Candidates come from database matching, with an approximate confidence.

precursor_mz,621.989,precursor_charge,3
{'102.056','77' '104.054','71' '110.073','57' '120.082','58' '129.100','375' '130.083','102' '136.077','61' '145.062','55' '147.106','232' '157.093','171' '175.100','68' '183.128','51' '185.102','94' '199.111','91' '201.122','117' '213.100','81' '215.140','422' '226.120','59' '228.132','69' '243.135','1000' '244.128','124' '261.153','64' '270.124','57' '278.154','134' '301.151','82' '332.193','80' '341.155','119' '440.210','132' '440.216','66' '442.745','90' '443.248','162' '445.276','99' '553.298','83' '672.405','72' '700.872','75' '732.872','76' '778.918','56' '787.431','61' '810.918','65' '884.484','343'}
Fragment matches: immonium E (102.06), immonium M (104.05), b2 (145.06), b3-H2O (226.12), b3 (244.13), y2 (278.15), b4 (301.15), y13-CH4SO^2 (700.87), y13^2 (732.87), y15-CH4SO^2 (778.92), y15^2 (810.92)
ID: SGVGVASM(ox)GVMRPELVMK [0.50]; SGVGVASMGVM(ox)RPELVMK [0.35]
Same sequence; the site is what is uncertain.
Neutral mass: 1862.945 Da

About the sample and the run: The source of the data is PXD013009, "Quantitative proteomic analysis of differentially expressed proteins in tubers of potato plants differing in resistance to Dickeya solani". The biological material was derived from Solanum tuberosum. Proteins were subjected to digestion with trypsin. The data come from Q Exactive.